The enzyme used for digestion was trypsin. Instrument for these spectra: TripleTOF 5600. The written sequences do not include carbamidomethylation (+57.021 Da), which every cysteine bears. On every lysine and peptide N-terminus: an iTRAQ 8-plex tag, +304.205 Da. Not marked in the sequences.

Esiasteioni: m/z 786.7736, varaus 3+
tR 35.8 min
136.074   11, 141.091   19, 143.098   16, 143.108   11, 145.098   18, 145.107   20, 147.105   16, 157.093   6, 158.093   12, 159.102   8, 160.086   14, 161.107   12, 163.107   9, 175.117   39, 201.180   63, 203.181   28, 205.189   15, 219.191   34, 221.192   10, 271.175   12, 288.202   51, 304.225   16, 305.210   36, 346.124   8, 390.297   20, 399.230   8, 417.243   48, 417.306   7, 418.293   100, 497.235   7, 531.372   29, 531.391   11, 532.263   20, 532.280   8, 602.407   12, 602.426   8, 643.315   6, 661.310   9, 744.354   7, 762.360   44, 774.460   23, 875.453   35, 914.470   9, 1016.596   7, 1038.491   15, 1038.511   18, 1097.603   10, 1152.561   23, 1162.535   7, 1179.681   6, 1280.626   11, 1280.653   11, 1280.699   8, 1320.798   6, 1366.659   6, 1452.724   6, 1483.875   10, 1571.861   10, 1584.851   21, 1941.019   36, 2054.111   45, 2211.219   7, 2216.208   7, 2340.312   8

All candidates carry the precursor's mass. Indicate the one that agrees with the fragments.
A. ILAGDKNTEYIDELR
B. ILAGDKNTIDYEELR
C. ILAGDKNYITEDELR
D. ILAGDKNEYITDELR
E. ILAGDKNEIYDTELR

Candidate C, ILAGDKNYITEDELR. The b and y ions that match come to 14 for A, 13 for B, 18 for C, 14 for D and 13 for E.

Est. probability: 99%
Assigned peaks:
mz,ion
175.117,y(1)
288.202,y(2)
417.243,y(3)
532.280,y(4)
661.310,y(5)
762.360,y(6)
875.453,y(7)
1038.511,y(8)
1152.561,y(9)
1584.851,y(10)
914.470,y(13)^2
1941.019,y(14)
418.293,b(1)
531.372,b(2)
602.426,b(3)
774.460,b(5)
1320.798,b(7)
1483.875,b(8)
158.093,y(1)-17
271.175,y(2)-17
399.230,y(3)-18
643.315,y(5)-18
744.354,y(6)-18
2054.111,b(13)-17
390.297,a(1)
346.124,internal TED
136.074,imm(Y)
305.210,whole tag